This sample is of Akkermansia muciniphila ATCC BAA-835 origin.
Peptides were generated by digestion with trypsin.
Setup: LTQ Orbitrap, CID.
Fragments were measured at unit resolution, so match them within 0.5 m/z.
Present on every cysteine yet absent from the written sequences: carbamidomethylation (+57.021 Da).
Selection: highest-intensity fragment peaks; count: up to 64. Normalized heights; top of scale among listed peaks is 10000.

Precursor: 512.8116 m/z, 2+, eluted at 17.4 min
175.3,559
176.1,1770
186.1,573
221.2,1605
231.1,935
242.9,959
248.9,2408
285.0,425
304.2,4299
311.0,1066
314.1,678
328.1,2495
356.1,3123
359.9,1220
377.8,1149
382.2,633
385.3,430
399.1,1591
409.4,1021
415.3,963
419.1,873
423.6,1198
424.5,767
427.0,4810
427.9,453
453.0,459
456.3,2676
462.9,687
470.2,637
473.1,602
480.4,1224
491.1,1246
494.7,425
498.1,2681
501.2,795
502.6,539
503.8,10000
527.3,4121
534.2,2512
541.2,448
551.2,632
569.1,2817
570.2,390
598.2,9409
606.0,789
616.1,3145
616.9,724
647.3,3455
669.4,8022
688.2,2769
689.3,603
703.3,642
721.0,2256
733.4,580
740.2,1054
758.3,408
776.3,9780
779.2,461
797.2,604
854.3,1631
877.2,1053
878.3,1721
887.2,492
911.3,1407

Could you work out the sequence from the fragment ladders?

For the precursor at m/z 512.8116 in charge state 2+, the neutral mass is 1023.609 Da.

Reading from the C-terminal end, the y series starts at water plus a proton (19.018):
y 527.3: +508.3 = a stretch of undetermined residues
y 598.2: +70.9 = A
y 669.4: +71.2 = A
y 740.2: +70.8 = A
y 797.2: +57.0 = G
y 854.3: +57.1 = G
y 911.3: +57.0 = G
MH+ minus the last y ion: 113.3 = L/I

b series (read from the N-terminus; start 1.007, a proton):
b 285.0: +284.0 = tentatively F + H, or H + M(+15.99), or K/Q + R, order unknown
b 356.1: +71.1 = A
b 427.0: +70.9 = A
b 498.1: +71.1 = A
b 569.1: +71.0 = A
b 779.2: +210.1 = tentatively L/I + P, order unknown
b 878.3: +99.1 = V
Between the last b ion and the whole peptide (MH+ - H2O): 128.3 = K/Q

Result: LGGGAAAA[210.1 Da]V(K/Q), incomplete where a mass is shown. Mass does not tell L from I, so L stands for either.

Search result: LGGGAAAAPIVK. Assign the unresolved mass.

210.1 = PI (calculated 210.137)
Peptide mass: 1023.608 Da (calculated).

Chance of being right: 0.99
Assignments: {"precursor-H2O²⁺": 503.8, "y6": 598.2, "y7": 669.4, "b6": 427.0, "y5": 527.3, "b5": 356.1, "b8": 569.1, "b7": 498.1, "y4 or y11²⁺": 456.3, "a5": 328.1, "b11": 878.3, "y10": 854.3, "y9²⁺ or a6": 399.1, "y11": 911.3, "y8": 740.2, "a7": 470.2, "b8-H2O": 551.2, "y9": 797.2, "b10": 779.2, "b6 13C": 427.9, "b4": 285.0, "b8 13C": 570.2}